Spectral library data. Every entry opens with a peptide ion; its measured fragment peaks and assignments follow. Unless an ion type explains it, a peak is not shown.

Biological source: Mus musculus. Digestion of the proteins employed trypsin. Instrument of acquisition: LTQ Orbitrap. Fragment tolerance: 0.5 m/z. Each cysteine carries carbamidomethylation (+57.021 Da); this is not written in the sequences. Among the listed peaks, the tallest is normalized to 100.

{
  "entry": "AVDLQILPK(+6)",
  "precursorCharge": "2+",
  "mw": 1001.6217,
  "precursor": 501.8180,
  "ms2": [[171.1, 9, "b2"], [232.2, 6, "y2-18"], [250.3, 45, "y2"], [286.2, 6, "b3"], [363.4, 19, "y3"], [399.2, 6, "b4"], [476.5, 8, "y4"], [492.7, 16, "prec-18^2+"], [527.4, 5, "b5"], [604.4, 14, "y5"], [622.5, 3, "b6-18"], [640.4, 24, "b6"], [717.6, 10, "y6"], [735.5, 4, "b7-18"], [736.5, 6, "b7-17"], [753.4, 79, "b7"], [754.5, 4, "b7 isotope"], [832.5, 100, "y7"], [850.5, 4, "b8"]]
}
Confidence: 99%

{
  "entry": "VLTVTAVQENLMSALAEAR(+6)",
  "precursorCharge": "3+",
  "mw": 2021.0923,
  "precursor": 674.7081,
  "ms2": [[381.1, 31, "y3"], [452.3, 82, "y4"], [565.3, 88, "y5"], [584.9, 46, "b11^2+"], [650.7, 40, "b12^2+"], [693.9, 26, "b13^2+"], [720.4, 100, "b14-18^2+"], [723.5, 57, "y7"], [754.8, 26, "y14^2+"], [805.6, 36, "y15^2+"], [812.3, 45, "b8"], [821.2, 44, "b16^2+"], [854.3, 18, "y8"], [1055.4, 31, "b10"], [1168.7, 28, "b11"]]
}
Confidence: 99%